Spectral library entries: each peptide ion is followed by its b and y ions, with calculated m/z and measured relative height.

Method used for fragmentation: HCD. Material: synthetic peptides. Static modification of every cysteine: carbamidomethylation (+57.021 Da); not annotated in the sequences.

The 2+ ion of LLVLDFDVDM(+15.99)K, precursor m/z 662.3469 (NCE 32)
147.113 2 y(1)
227.175 100 b(2)
294.148 23 y(2)
326.244 26 b(3)
409.175 15 y(3)
499.729 1 y(8)^2
508.244 12 y(4)
623.271 10 y(5)
770.339 19 y(6)
885.366 39 y(7)
998.450 47 y(8)
1097.518 38 y(9)
1210.602 2 y(10)

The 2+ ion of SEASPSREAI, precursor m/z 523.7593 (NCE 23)
132.102 7 y(1)
203.139 3 y(2)
217.082 74 b(2)
288.119 36 b(3)
336.687 16 y(6)^2
375.151 36 b(4)
380.203 5 y(7)^2
415.722 9 y(8)^2
422.693 3 b(8)^2
458.212 20 b(9)^2
480.243 1 y(9)^2
575.315 3 y(5)
672.367 100 y(6)
715.337 3 b(7)
759.400 47 y(7)
830.437 78 y(8)
844.380 5 b(8)
915.417 14 b(9)

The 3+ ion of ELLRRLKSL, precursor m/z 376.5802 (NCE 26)
132.102 20 y(1)
219.134 8 y(2)
243.134 2 b(2)
308.711 1 y(5)^2
334.714 5 b(5)^2
347.229 2 y(3)
386.761 3 y(6)^2
443.303 26 y(7)^2
455.303 65 b(7)^2
460.313 1 y(4)
498.819 100 b(8)^2
499.845 21 y(8)^2

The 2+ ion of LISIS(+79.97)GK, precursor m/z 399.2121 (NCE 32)
147.113 100 y(1)
204.134 39 y(2)
227.175 28 b(2)
371.133 9 y(3)
571.249 30 y(5)
684.333 8 y(6)

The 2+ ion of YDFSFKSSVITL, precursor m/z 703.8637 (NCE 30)
132.102 17 y(1)
233.150 100 y(2)
279.098 23 b(2)
346.234 6 y(3)
426.166 4 b(3)
513.198 4 b(4)
638.316 8 b(11)^2
747.461 6 y(7)
962.425 8 b(8)
1061.494 32 b(9)
1174.578 23 b(10)
1275.626 4 b(11)

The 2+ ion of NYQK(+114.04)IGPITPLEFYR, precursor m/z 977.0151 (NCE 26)
175.119 5 y(1)
278.114 5 b(2)
338.182 3 y(2)
406.172 11 b(3)
485.251 5 y(3)
614.293 4 y(4)
648.310 22 b(4)
761.394 32 b(5)
774.433 9 y(12)^2
818.416 19 b(6)
824.430 21 y(6)
838.462 9 y(13)^2
919.994 14 y(14)^2
925.478 18 y(7)
1028.552 6 b(8)
1129.600 9 b(9)
1135.615 37 y(9)
1192.636 100 y(10)
1305.720 31 y(11)
1547.858 7 y(12)

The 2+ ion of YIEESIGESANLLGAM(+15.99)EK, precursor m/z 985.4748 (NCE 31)
147.113 4 y(1)
276.155 7 y(2)
277.155 71 b(2)
406.197 38 b(3)
423.191 37 y(3)
494.228 18 y(4)
535.240 18 b(4)
551.249 100 y(5)
618.300 1 y(12)^2
622.272 15 b(5)
664.333 45 y(6)
735.356 3 b(6)
777.417 19 y(7)
792.377 2 b(7)
891.460 21 y(8)
921.420 2 b(8)
962.498 18 y(9)
1008.452 1 b(9)
1049.530 39 y(10)
1178.572 17 y(11)
1193.532 1 b(11)
1235.594 99 y(12)
1306.616 2 b(12)
1348.678 21 y(13)
1435.710 22 y(14)
1564.752 9 y(15)
1693.795 9 y(16)

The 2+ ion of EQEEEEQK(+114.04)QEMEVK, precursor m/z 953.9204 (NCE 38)
147.113 88 y(1)
246.181 100 y(2)
258.108 100 b(2)
375.224 26 y(3)
387.151 38 b(3)
506.264 61 y(4)
516.194 16 b(4)
635.307 66 y(5)
645.236 15 b(5)
763.365 53 y(6)
1005.503 50 y(7)
1133.562 21 y(8)
1262.604 30 y(9)
1391.647 24 y(10)